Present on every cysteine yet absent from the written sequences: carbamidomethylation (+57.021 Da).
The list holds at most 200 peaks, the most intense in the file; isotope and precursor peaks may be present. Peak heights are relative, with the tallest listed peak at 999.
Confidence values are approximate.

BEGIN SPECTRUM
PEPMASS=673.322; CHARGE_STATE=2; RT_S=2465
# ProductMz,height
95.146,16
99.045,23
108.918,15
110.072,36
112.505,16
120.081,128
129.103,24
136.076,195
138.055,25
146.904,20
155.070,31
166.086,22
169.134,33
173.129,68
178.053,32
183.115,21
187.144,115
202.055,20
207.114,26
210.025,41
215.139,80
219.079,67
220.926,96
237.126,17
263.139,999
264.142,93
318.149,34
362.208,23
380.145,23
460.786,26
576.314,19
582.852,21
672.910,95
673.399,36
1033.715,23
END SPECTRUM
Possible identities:
1) LTYDSSVAM[+15.9949]VPF 40%
Observed mass: 1344.629 Da
Ions assigned:
imm F	120.081
imm Y	136.076
y1	166.086
a2	187.144
b2	215.139
int(AM[+15.9949])	219.079
y2	263.139
y2 13C	264.142
int(VAM[+15.9949])	318.149
y3	362.208
int(TYD)	380.145

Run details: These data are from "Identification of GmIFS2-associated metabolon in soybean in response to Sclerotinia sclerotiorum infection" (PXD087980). Sample organism: Glycine max. The sample: strain: Williams 82; material: stem; genotype: GmIFS2-YFP transgenic; treatment: Sclerotinia sclerotiorum infection; extract: anti-GFP co-immunoprecipitation. Proteins were cut into peptides with trypsin. Instrument: Q Exactive.